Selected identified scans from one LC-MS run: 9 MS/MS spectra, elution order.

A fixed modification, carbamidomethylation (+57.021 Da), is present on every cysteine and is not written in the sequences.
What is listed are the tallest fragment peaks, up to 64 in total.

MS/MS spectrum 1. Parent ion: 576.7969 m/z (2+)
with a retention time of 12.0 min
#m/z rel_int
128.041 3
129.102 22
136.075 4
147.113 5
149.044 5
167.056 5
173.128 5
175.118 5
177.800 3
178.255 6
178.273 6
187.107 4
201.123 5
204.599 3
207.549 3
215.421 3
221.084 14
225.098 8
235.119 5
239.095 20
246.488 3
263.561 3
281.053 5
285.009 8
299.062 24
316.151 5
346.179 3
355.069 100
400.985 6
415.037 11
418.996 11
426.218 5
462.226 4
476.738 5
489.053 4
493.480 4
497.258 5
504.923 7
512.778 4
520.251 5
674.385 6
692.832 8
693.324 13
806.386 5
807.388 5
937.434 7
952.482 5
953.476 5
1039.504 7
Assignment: LSDYVGKNEK
Conf.: fairly high
Peaks accounted for:
147.113  y1
674.385  y6
952.482  y8
476.738  y8(2+)
1039.504  y9
520.251  y9(2+)
201.123  b2
316.151  b3
129.102  y1-H2O
173.128  a2
136.075  immonium Y

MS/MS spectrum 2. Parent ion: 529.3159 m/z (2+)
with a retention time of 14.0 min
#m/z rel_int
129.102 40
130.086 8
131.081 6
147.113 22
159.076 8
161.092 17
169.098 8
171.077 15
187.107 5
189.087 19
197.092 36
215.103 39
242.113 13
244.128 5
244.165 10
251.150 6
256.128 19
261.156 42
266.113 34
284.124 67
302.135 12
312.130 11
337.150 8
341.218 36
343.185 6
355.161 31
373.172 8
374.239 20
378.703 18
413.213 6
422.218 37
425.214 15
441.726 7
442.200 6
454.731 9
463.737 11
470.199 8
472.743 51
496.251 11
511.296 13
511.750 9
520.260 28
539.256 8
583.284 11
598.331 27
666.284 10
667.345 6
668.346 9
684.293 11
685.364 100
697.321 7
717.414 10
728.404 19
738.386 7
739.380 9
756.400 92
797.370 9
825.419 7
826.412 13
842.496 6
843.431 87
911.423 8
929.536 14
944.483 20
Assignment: KSSSLTLPPK
Conf.: fairly high
Peaks accounted for:
147.113  y1
244.165  y2
341.218  y3
842.496  y8
929.536  y9
717.414  b7
129.102  y1-H2O
130.086  y1-NH3
373.172  b4-NH3

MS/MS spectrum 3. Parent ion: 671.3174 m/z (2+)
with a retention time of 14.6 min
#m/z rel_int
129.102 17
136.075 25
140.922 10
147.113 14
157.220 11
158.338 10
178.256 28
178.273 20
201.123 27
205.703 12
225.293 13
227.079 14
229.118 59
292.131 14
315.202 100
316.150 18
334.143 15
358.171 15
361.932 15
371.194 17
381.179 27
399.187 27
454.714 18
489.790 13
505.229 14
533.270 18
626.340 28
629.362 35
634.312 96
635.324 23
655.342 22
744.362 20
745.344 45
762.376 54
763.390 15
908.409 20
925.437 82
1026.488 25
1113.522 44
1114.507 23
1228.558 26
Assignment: LDSTYQTNGNTK
Conf.: high
Peaks accounted for:
147.113  y1
533.270  y5
634.312  y6
762.376  y7
925.437  y8
1026.488  y9
1113.522  y10
1228.558  y11
229.118  b2
316.150  b3
129.102  y1-H2O
744.362  y7-H2O
745.344  y7-NH3
908.409  y8-NH3
454.714  y8-NH3(2+)
505.229  y9-NH3(2+)
399.187  b4-H2O
201.123  a2
292.131  internal YQ
136.075  immonium Y

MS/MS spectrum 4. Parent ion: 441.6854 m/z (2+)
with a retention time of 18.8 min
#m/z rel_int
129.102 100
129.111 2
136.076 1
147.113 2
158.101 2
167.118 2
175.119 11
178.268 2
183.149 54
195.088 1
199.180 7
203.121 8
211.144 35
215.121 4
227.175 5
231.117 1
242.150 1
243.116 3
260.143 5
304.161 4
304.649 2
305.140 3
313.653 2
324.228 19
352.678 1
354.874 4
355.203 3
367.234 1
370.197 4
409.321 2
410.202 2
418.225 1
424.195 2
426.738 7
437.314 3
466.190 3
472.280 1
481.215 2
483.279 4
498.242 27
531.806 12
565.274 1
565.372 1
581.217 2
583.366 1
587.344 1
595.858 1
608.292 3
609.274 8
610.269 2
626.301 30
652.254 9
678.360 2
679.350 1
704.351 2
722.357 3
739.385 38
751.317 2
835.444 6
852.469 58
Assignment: MVADMCR
Conf.: fairly high
Peaks accounted for:
175.119  y1
466.190  y3
581.217  y4
652.254  y5
751.317  y6
231.117  b2
203.121  a2
Looks chimeric with: MKPILLQGHER/3 at m/z 441.25, with b2 260.143, y2 304.161, y4 498.242, b5 583.366, y5 626.301, y6 739.385, y7 852.469

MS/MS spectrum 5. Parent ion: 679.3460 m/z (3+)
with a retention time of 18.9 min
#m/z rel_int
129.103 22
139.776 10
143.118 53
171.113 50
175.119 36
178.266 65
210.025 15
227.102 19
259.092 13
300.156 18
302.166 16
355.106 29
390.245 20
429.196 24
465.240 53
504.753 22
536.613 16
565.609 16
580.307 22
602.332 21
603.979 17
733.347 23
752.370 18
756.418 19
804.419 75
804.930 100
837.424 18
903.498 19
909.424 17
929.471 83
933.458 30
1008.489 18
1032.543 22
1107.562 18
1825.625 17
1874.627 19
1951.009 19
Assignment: AVEEPPQKEVPETPDSKR
Conf.: fairly high
Peaks accounted for:
175.119  y1
390.245  y3
602.332  y5
929.471  y8
465.240  y8(2+)
804.419  y14(2+)
933.458  y16(2+)
171.113  b2
300.156  b3
429.196  b4
1008.489  b9
504.753  b9(2+)
1107.562  b10
733.347  b7-H2O
143.118  a2
227.102  internal EP
259.092  internal EE
580.307  internal PPQKE

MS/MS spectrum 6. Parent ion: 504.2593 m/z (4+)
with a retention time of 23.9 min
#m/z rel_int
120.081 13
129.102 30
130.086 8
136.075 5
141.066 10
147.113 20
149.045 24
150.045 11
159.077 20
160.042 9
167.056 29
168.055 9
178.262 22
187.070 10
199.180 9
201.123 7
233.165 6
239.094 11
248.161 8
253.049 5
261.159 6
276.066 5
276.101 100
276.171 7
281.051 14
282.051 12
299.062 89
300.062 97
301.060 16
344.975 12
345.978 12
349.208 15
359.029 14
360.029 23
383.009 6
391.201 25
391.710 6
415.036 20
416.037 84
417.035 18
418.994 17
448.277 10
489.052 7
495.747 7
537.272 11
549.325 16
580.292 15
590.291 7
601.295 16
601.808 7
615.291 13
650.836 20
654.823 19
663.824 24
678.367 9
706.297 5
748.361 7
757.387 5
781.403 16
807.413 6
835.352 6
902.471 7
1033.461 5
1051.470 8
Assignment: FKSDHVVGAGNPEREPFK
Conf.: fairly high
Peaks accounted for:
147.113  y1
902.471  y7
537.272  y9(2+)
601.295  y11(2+)
650.836  y12(2+)
580.292  y16(3+)
276.171  b2
615.291  b5
129.102  y1-H2O
130.086  y1-NH3
120.081  immonium F
Looks chimeric with: GEFKDEEETVTTK/3 at m/z 504.91, with b2 187.070, y2 248.161, y3 349.208, y4 448.277, y5 549.325, y6 678.367, y7 807.413, b7 835.352

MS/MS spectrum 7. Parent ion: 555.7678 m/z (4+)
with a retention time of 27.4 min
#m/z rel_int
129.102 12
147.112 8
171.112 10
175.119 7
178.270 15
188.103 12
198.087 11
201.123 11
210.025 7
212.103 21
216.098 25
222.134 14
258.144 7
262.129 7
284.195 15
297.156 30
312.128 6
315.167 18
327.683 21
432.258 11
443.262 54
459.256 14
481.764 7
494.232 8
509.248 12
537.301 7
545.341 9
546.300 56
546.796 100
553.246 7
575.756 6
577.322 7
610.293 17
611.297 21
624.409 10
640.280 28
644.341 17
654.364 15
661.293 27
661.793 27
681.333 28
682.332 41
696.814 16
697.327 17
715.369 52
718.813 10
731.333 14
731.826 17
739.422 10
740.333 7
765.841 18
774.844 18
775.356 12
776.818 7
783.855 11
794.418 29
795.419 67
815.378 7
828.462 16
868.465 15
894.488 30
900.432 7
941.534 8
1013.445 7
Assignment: SSHSICNVQHELSSPNPAQK
Conf.: fairly high
Peaks accounted for:
147.112  y1
443.262  y4
222.134  y4(2+)
654.364  y6
327.683  y6(2+)
312.128  b3
1013.445  b9
575.756  b10(2+)
640.280  b11(2+)
696.814  b12(2+)
740.333  b13(2+)
783.855  b14(2+)
129.102  y1-H2O
258.144  y2-NH3
494.232  b5-H2O
731.333  b13-H2O(2+)
731.826  b13-NH3(2+)
774.844  b14-H2O(2+)
297.156  internal PAQ
Looks chimeric with: NTVIATGGYGR/2 at m/z 554.79, with y1 175.119, b2 216.098, b3 315.167, y5 509.248, y6 610.293, y7 681.333, y8 794.418

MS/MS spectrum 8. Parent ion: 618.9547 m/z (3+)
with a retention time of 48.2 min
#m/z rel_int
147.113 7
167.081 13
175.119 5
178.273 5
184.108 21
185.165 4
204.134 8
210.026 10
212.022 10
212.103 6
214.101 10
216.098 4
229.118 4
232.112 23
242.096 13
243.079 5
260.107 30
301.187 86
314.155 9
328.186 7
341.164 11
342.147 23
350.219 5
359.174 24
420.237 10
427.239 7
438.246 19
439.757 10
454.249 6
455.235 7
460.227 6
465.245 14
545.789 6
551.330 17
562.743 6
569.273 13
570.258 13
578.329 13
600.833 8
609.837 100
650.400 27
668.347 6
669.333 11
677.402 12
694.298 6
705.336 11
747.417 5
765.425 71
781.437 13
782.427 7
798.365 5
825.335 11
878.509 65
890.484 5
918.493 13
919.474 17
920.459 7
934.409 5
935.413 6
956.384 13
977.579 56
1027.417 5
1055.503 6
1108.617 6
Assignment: NTETPAWGSLNSGPMHR
Conf.: fairly high
Peaks accounted for:
175.119  y1
798.365  y7
1055.503  y10
705.336  y13(2+)
216.098  b2
Looks chimeric with: NPAMMQEMMR/2 at m/z 619.76, with b2 212.103, y5 694.298, y6 825.335, y7 956.384, y8 1027.417

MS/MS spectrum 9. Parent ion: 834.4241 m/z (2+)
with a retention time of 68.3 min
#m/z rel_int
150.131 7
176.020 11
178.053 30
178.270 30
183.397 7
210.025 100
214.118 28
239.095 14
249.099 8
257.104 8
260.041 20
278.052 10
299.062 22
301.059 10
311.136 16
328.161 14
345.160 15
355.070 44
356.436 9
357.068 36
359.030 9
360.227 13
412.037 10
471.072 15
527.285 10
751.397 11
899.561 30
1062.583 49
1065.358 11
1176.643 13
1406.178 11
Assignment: VNMFNPTLEAQYIK
Conf.: fairly high
Peaks accounted for:
751.397  y6
1062.583  y9
1176.643  y10
214.118  b2
345.160  b3

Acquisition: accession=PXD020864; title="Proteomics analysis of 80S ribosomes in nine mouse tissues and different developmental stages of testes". Sample: Mus musculus. Sample details: material: testis; time: adult; extract: 80S ribosome (monosome) proteins. Digestion enzyme: trypsin. Instrument: Orbitrap Fusion Lumos; fragmentation: HCD.